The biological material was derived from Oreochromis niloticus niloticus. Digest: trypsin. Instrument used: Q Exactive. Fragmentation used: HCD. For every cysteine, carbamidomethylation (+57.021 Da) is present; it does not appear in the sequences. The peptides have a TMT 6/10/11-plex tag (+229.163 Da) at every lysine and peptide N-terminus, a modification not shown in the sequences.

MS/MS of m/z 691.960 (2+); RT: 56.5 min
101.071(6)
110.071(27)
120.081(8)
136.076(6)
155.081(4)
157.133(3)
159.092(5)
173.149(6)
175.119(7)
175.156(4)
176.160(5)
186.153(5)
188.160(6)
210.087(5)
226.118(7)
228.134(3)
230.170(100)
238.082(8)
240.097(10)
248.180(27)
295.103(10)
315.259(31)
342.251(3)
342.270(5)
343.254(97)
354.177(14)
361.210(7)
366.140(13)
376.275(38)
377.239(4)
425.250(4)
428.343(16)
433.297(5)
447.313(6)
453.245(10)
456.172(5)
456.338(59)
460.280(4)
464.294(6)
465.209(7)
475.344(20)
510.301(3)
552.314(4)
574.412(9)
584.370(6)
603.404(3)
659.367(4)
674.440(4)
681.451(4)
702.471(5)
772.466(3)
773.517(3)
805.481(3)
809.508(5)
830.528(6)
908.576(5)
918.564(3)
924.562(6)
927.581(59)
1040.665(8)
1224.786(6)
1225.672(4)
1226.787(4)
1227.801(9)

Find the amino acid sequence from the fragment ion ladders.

Precursor m/z 691.960, charge 2+, neutral mass 1381.905 Da.

Start at 19.018 (water plus a proton) and follow the y series from the C-terminus:
y1 376.275: +357.257 = K(+229.16)
y2 475.344: +99.069 = V
y3 574.412: +99.068 = V
y4 702.471: +128.059 = Q
y? 830.528: +128.057 = possibly Q, or A + G (order not shown)
y? 927.581: +97.053 = P
y? 1040.665: +113.084 = L/I
Last y ion to MH+: 342.25 = L/I with the terminal +229.16

b ladder as read from the N-terminus, with a proton (1.007) as the base:
b1 343.254: +342.247 = L/I with the terminal +229.16
b2 456.338: +113.084 = L/I
b? 681.451: +225.113 = possibly P + Q (order not shown)
b? 809.508: +128.057 = Q
b? 908.576: +99.068 = V
From the end of the b ladder to the whole peptide (MH+, less water): 456.33 = possibly K(+229.16) + V (order not shown)

Combined: LLP[128.057 Da]QVVK. These steps give only the mass of each gap. L = Leu or Ile.

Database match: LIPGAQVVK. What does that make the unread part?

Gap 128.057 -> GA (128.059)
Total: 1381.906 Da calculated, 1381.905 Da from the precursor.

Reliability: near certain, 99%
Interpreted peaks: 101.071 imm(Q); 155.081 internal PG; 226.118 internal PGA; 228.134 internal QV; 230.170 cleaved tag; 315.259 a1; 343.254 b1; 354.177 internal PGAQ; 376.275 y1; 428.343 a2; 453.245 internal PGAQV; 456.338 b2; 464.294 y7²⁺; 475.344 y2; 552.314 internal PGAQVV; 574.412 y3; 681.451 b5; 702.471 y4; 809.508 b6; 830.528 y6; 908.576 b7; 927.581 y7; 1040.665 y8